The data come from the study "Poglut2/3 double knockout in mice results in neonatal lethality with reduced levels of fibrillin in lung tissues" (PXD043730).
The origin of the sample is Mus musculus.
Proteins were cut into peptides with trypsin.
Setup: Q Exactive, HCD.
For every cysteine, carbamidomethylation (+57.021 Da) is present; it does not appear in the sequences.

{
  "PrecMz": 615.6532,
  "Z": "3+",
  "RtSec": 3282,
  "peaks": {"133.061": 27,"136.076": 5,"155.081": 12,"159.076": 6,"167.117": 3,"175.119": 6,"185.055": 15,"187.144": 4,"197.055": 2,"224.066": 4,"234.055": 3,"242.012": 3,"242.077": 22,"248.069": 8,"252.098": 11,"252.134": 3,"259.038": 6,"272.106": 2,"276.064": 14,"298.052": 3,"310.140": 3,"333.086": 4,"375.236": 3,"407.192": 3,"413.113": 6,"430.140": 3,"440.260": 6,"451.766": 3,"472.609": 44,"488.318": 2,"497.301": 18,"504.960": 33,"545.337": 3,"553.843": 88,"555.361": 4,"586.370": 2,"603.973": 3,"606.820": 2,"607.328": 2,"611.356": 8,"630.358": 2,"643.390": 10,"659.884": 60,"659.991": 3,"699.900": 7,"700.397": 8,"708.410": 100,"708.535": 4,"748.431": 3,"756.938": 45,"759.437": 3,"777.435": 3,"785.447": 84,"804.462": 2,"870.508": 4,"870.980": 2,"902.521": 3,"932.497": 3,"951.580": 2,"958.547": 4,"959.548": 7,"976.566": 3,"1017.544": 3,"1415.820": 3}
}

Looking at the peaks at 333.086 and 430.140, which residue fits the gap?
The difference is 97.054, which corresponds to proline (P), residue mass 97.053.

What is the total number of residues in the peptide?
Its length is 17 residues.

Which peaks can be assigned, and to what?
175.119 y1, 555.361 y5, 497.301 y9 2+, 553.843 y10 2+, 611.356 y11 2+, 659.884 y12 2+, 1415.820 y13, 708.410 y13 2+, 756.938 y14 2+, 504.960 y14 3+, 785.447 y15 2+, 276.064 b2, 333.086 b3, 430.140 b4, 440.260 y8-NH3 2+, 976.566 y9-NH3, 699.900 y13-NH3 2+, 248.069 a2, 155.081 internal-GP, 252.134 internal-GPP, 310.140 internal-PPD, 407.192 internal-PPPD, 700.397 y13-NH3 2+ isotope

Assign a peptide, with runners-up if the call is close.
1) DCGPPPDIPNARPILGR [99%]